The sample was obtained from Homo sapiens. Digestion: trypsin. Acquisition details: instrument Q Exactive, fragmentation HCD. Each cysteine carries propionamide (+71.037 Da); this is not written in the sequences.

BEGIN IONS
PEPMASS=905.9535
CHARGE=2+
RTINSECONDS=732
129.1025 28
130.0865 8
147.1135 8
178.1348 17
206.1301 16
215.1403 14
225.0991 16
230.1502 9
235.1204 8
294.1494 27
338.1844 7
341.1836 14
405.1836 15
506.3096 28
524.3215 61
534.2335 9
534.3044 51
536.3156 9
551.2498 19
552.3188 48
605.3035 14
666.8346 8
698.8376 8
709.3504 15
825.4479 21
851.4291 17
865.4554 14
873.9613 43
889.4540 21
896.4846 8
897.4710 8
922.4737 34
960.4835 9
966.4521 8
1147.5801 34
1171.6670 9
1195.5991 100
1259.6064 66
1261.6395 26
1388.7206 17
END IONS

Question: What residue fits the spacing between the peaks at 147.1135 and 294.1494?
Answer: The gap is 147.0359, which matches methionine (M) with oxidation, residue mass 147.0354.

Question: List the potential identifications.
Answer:
#1 LTLSHPSDAPQIQEM(ox)K (confidence 99%)

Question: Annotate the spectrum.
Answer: 1195.5991 is y11-CH4SO; 1259.6064 is y11; 524.3215 is a5; 534.3044 is b5-H2O; 552.3188 is b5; 873.9613 is precursor-CH4SO^2; 1147.5801 is b11; 922.4737 is b9; 129.1025 is y1-H2O; 294.1494 is y2; 889.4540 is y7; 825.4479 is y7-CH4SO; 551.2498 is y4; 1388.7206 is b13; 851.4291 is b8; 225.0991 is int(SH); 405.1836 is y3-H2O; 215.1403 is b2; 960.4835 is y8; 230.1502 is y2-CH4SO; 534.2335 is y4-NH3; 896.4846 is y8-CH4SO; 698.8376 is y12^2; 235.1204 is int(HP); 666.8346 is y12-CH4SO^2; 130.0865 is y1-NH3; 147.1135 is y1; 338.1844 is int(LSH)

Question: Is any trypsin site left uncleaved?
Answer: No.